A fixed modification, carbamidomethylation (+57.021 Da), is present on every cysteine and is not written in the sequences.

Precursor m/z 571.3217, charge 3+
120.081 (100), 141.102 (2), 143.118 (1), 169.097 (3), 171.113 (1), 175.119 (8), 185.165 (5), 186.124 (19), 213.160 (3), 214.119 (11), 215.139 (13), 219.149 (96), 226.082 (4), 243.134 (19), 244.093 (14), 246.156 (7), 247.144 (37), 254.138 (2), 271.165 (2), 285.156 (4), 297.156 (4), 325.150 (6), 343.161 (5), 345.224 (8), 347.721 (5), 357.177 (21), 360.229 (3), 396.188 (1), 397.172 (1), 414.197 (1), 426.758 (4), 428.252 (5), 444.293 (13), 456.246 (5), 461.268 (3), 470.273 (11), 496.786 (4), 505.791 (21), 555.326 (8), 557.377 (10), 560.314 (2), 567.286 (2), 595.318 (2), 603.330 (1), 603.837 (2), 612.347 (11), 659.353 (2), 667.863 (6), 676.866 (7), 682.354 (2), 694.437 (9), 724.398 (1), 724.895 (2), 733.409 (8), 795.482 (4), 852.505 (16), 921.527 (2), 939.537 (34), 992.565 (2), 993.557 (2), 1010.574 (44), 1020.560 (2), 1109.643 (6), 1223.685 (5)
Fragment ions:
y1 +R 175.119
y2 +A 246.156
y3 +V 345.224
y4 +V 444.293
y5 +I 557.377
y6 +H 694.437
y6^2 347.721
y7 +T 795.482
y8 +G 852.505
y8^2 426.758
y9 +S 939.537
y9^2 470.273
y10 +A 1010.574
y10^2 505.791
y11 +V 1109.643
y11^2 555.326
y12 +N 1223.685
y12^2 612.347
y13^2 +E 676.866
y14^2 +L 733.409
b2 +FV 247.144
b3 +L 360.229
y9-18 921.527
y9-18^2 461.268
y10-18 992.565
y10-18^2 496.786
y12-17^2 603.837
y13-18^2 667.863
y14-18^2 724.398
b14-18^2 724.895
a2 219.149
internal-VA-28 143.118
internal-VA 171.113
internal-VL-28 185.165
internal-NV-28 186.124
internal-VL 213.160
internal-NV 214.119
internal-LE-28 215.139
internal-EN-18 226.082
internal-LE 243.134
internal-EN 244.093
internal-NVA 285.156
internal-ENV-18 325.150
internal-ENV 343.161
internal-LEN 357.177
internal-ENVA 414.197
internal-VLEN 456.246
imm(F) 120.081
Top hit: FVLENVASGTHIVVAR
Probability correct: 0.99
Not ruled out: none found
Mods: none
Precursor mass error: +0.9 ppm
Intensity explained: 95%
Bonds covered: 14 of 15
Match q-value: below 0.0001
Protein: Lipoprotein (MXAN_2160, Q1DAE0)
Precursor neutral mass: 1710.943 Da
Order not fixed by the main ion series: F1-V2

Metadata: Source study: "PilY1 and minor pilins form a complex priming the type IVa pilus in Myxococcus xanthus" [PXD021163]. Origin (species): Myxococcus xanthus DK 1622. Cells lysed in 2% SLS at 95 °C, reduced (TCEP), alkylated (iodoacetamide), acetone precipitated, trypsin digested, C18 desalted; nanoLC C18 120 min gradient on Q Exactive Plus, data-dependent MS/MS, label-free quantification (iBAQ). The peptides result from digestion with trypsin.